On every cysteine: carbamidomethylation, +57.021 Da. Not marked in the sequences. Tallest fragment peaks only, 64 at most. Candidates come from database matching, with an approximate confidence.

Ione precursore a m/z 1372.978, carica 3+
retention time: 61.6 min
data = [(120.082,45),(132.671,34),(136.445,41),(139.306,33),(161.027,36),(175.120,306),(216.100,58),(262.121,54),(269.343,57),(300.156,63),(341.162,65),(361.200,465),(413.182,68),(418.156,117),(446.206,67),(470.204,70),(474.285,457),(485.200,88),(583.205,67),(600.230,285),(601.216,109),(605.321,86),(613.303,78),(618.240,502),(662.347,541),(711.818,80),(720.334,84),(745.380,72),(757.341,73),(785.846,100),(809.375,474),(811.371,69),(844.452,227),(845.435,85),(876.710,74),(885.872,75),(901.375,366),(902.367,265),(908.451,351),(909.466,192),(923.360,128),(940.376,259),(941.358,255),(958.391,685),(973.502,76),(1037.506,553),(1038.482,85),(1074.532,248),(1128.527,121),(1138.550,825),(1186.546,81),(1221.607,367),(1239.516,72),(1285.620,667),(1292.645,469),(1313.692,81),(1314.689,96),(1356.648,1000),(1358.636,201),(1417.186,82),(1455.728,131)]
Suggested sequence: EATSNDPWGPPSSLMSEIADLTFNTVAFTEVM[Oxidation]GMLWR (confidence 90%)
Modified residues: oxidation on M32
Monoisotopic mass: 4115.8955 Da
Source protein: Epsin-3 (EPN3, Q9H201)
Species: Homo sapiens
Precursor neutral mass: 4115.912 Da
Order not fixed by the main ion series: E1-D6, P7-W8, P10-S12, S13-T25
Matched peaks:
m/z 120.082: imm. F
m/z 175.120: y1
m/z 216.100: NT internal
m/z 262.121: FN internal
m/z 300.156: IAD internal
m/z 341.162: PWG internal
m/z 361.200: y2
m/z 418.156: TSND internal
m/z 474.285: y3
m/z 485.200: b5-H2O
m/z 600.230: b6-H2O
m/z 601.216: b6-NH3
m/z 605.321: y4
m/z 613.303: PPSSLM internal
m/z 618.240: b6
m/z 662.347: y5
m/z 745.380: y6-CH4SO
m/z 809.375: y6
m/z 844.452: y7-CH4SO
m/z 901.375: b8
m/z 908.451: y7
m/z 940.376: b9-H2O
m/z 941.358: b9-NH3
m/z 958.391: b9
m/z 973.502: y8-CH4SO
m/z 1037.506: y8
m/z 1138.550: y9
m/z 1221.607: y21-H2O++
m/z 1239.516: b12
m/z 1285.620: y10
m/z 1292.645: y11-CH4SO
m/z 1356.648: y11
m/z 1455.728: y12

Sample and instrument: Sample source (organism): Homo sapiens. The peptides come from proteins digested with trypsin. Tandem mass spectra were obtained by HCD.